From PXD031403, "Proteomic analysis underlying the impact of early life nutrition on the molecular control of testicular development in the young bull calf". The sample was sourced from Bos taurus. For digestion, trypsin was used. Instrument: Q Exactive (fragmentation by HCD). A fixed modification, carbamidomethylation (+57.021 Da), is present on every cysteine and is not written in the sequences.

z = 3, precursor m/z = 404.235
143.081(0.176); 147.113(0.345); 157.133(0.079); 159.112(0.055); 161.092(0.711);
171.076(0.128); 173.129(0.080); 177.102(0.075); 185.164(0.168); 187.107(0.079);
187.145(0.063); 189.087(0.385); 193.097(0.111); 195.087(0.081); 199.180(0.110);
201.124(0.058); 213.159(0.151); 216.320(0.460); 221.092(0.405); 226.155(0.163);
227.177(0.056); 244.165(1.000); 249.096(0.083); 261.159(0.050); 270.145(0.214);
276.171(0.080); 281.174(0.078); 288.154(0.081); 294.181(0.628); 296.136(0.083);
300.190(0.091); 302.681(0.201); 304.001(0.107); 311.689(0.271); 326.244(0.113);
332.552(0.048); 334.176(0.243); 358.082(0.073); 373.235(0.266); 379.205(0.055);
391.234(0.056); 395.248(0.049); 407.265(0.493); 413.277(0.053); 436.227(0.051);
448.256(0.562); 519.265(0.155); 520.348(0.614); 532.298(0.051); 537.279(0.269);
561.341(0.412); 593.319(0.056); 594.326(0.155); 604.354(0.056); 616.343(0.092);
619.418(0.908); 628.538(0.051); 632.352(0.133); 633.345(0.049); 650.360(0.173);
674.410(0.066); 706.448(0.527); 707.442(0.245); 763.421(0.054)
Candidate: LQHGTILGFPK
Confidence: almost certain, 99%
Competing matches: -
Modified residues: none
Formula: C57H91N15O14
Calculated monoisotopic mass: 1209.6870 Da
Matched intensity: 27%
Bond coverage: 8 of 10
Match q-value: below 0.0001
Organism: Bos taurus
Identified fragments: 147.113 -> y1; 226.155 -> y2-H2O; 244.165 -> y2; 281.174 -> y5^2; 296.136 -> int(HGT); 379.205 -> b3; 391.234 -> y3; 436.227 -> b4; 448.256 -> y4; 519.265 -> b5-H2O; 537.279 -> b5; 561.341 -> y5; 632.352 -> b6-H2O; 633.345 -> b6-NH3; 650.360 -> b6